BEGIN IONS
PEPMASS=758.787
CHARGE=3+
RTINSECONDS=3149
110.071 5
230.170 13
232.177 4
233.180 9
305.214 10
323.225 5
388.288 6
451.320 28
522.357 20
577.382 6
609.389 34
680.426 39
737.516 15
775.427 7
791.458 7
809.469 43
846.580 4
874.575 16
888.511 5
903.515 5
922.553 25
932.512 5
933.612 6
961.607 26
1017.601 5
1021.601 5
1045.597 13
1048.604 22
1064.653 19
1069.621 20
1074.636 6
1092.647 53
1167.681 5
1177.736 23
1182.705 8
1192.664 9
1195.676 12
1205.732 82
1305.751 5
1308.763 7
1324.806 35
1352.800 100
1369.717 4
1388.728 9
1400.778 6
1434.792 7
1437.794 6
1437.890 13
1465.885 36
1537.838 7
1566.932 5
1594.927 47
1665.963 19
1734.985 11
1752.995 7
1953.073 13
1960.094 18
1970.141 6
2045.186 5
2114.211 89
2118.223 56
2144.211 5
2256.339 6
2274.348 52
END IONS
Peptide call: (tmtpro)-K(tmtpro)HSMLFIEASAK(tmtpro) (confidence 99%)
PTMs: a TMTpro tag on the N-terminus, a TMTpro tag on K1 and a TMTpro tag on K12
Theoretical neutral mass: 2273.3387 Da
Intensity explained: 69%
Backbone bonds with an ion: 11 of 11
Order taken from the database: none
Peaks accounted for: 451.32 = y1; 522.36 = y2; 609.39 = y3; 680.43 = y4; 809.47 = y5; 922.55 = y6; 1069.62 = y7; 1182.71 = y8; 1400.78 = y10; 1537.84 = y11; 737.52 = b1; 874.58 = b2; 961.61 = b3; 1092.65 = b4; 1205.73 = b5; 1352.80 = b6; 1465.89 = b7; 1594.93 = b8; 1665.96 = b9; 1753.00 = b10; 791.46 = y5-H2O; 1074.64 = b4-H2O; 1734.99 = b10-H2O; 903.52 = b11-H2O²⁺; 846.58 = a2; 933.61 = a3; 1064.65 = a4; 1177.74 = a5; 1324.81 = a6; 1437.89 = a7; 1566.93 = a8; 2274.35 = prec; 110.07 = immonium H; 305.21 = cleaved tag

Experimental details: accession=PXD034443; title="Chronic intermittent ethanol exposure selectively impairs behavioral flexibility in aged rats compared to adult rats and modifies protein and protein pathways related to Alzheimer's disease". The biological source of the sample is Rattus norvegicus. Sample conditions: material: hippocampus; time: aged (70 weeks old at start); tmt mix: ethanol gavage and water gavage rats; fraction: 19. The protease used was trypsin. Spectra from Q Exactive HF.